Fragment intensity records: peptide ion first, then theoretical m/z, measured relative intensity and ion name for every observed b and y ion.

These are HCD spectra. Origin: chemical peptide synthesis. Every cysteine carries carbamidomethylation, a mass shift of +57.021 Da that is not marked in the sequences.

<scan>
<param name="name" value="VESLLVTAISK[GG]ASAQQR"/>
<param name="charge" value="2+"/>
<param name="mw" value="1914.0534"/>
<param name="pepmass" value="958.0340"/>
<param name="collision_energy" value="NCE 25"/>
<x>175.12 229.12 303.18 316.15 429.23 431.24 502.27 542.32 589.31 637.84 641.39 660.34 687.38 742.43 743.92 813.47 843.98 902.48 926.56 989.51 1013.59 1102.60 1173.63 1274.68 1326.76 1373.75 1486.83</x>
<relInt>0.060 0.060 0.110 0.090 0.130 0.160 0.130 0.360 0.330 0.050 0.220 0.390 0.090 0.090 0.080 0.180 0.100 0.270 0.160 0.810 0.070 0.590 0.440 1.000 0.090 0.400 0.140</relInt>
<assignment>"y1" "b2" "y2" "b3" "b4" "y3" "y4" "b5" "y5" "y11++" "b6" "y6" "y12++" "b7" "y13++" "b8" "y15++" "y7" "b9" "y8" "b10" "y9" "y10" "y11" "b12" "y12" "y13"</assignment>
</scan>

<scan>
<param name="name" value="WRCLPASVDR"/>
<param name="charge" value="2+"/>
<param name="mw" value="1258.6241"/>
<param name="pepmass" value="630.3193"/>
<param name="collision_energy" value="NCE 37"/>
<x>175.12 290.15 322.67 343.19 357.18 389.21 392.70 436.22 476.25 503.22 537.28 547.28 616.30 644.34 713.36 757.42 784.39 871.42 917.45 970.49 1085.52</x>
<relInt>1.000 0.050 0.020 0.160 0.060 0.010 0.010 0.020 0.040 0.060 0.090 0.040 0.110 0.540 0.040 0.170 0.080 0.160 0.410 0.060 0.300</relInt>
<assignment>"y1" "y2" "y6++" "b2" "b5++" "y3" "b6++" "b7++" "y4" "b3" "y9++" "y5" "b4" "y6" "b5" "y7" "b6" "b7" "y8" "b8" "b9"</assignment>
</scan>

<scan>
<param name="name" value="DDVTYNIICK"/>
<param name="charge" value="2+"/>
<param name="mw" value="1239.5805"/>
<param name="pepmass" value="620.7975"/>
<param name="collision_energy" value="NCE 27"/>
<x>147.11 231.06 307.14 330.13 405.71 420.23 431.18 456.24 505.77 533.31 594.24 647.35 708.28 810.42 821.37 911.47 1010.53</x>
<relInt>0.130 0.470 0.440 0.290 0.020 0.280 0.230 0.030 0.070 0.110 0.020 0.340 0.020 0.590 0.050 1.000 0.130</relInt>
<assignment>"y1" "b2" "y2" "b3" "y6++" "y3" "b4" "y7++" "y8++" "y4" "b5" "y5" "b6" "y6" "b7" "y7" "y8"</assignment>
</scan>

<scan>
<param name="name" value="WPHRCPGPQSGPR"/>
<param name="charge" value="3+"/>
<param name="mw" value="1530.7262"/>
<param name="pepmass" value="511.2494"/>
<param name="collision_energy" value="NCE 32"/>
<x>175.12 272.17 284.14 321.17 329.19 369.17 398.21 416.23 446.21 478.22 544.28 556.27 624.80 641.34 673.33 698.36 795.41 891.40 955.44</x>
<relInt>0.100 0.020 0.050 0.110 0.060 0.020 0.040 0.150 0.030 0.030 0.080 0.330 0.840 0.190 1.000 0.050 0.120 0.030 0.050</relInt>
<assignment>"y1" "y2" "b2" "y6++" "y3" "b5++" "y8++" "y4" "b7++" "y9++" "y5" "y10++" "y11++" "y6" "y12++" "y7" "y8" "b7" "y9"</assignment>
</scan>

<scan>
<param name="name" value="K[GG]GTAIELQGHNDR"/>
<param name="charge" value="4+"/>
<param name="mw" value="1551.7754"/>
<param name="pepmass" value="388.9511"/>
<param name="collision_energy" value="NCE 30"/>
<x>175.12 271.13 290.15 299.64 300.17 361.18 363.67 401.21 404.19 420.21 472.25 484.73 541.25 585.34 598.27 726.33 839.41 968.45</x>
<relInt>0.340 0.170 0.060 0.220 0.250 0.080 0.220 0.200 0.320 0.420 0.380 0.420 0.320 0.070 1.000 0.480 0.200 0.100</relInt>
<assignment>"y1" "y4++" "y2" "y5++" "b2" "y9+++" "y6++" "b3" "y3" "y7++" "b4" "y8++" "y4" "b5" "y5" "y6" "y7" "y8"</assignment>
</scan>

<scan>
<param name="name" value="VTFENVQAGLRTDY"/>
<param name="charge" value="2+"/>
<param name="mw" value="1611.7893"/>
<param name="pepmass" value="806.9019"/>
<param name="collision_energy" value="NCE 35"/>
<x>182.08 201.12 297.11 398.20 477.23 554.26 667.34 690.35 724.36 795.40 923.46 1022.53 1136.57 1265.61 1412.68</x>
<relInt>0.524 0.378 0.073 0.122 0.110 0.293 0.122 0.122 0.610 0.792 1.000 0.342 0.500 0.268 0.207</relInt>
<assignment>"y1" "b2" "y2" "y7++" "b4" "y4" "y5" "b6" "y6" "y7" "y8" "y9" "y10" "y11" "y12"</assignment>
</scan>

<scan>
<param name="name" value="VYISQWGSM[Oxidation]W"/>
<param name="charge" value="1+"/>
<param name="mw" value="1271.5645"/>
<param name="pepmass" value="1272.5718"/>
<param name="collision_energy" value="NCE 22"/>
<x>591.31 682.27 777.39 810.32 834.41 897.36 921.45 1010.44 1068.48</x>
<relInt>0.080 1.000 0.690 0.320 0.210 0.540 0.250 0.230 0.590</relInt>
<assignment>"b5" "y5" "b6" "y6" "b7" "y7" "b8" "y8" "b9"</assignment>
</scan>